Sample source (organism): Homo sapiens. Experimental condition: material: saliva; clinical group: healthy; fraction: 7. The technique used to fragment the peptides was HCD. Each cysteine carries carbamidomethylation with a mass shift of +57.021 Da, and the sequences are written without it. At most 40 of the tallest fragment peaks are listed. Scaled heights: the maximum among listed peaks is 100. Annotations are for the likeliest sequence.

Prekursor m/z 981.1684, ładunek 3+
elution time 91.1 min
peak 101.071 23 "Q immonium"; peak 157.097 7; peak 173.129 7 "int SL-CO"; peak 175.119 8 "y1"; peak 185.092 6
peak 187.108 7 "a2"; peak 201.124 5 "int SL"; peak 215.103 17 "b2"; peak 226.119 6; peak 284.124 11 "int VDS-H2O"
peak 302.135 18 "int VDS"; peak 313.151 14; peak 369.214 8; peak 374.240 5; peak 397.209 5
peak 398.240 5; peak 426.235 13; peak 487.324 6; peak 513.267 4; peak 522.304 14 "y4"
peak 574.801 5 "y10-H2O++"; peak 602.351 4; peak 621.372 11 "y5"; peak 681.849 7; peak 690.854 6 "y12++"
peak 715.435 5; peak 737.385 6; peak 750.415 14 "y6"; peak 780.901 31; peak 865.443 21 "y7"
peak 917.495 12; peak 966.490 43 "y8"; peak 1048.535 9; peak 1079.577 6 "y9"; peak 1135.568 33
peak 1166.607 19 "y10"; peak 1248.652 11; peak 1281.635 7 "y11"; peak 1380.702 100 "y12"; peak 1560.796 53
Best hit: VDAAFM[+15.9949]NKVELQAKVDSLTDEVSFLR
Assignment confidence: 0.90
Elemental formula: C129H209N33O43S
Monoisotopic mass: 2940.4903 Da
Mass error: -2.3 ppm
Explained intensity: 58%
Backbone bonds with an ion: 11 of 25
Protein match: Keratin, type II cytoskeletal 2 oral (KRT76, Q01546)
Location: 294-319
Protein's organism: Homo sapiens
Neutral mass: 2940.483 Da
Residues the ladder does not order: V1-D2, A3-K14, S23-L25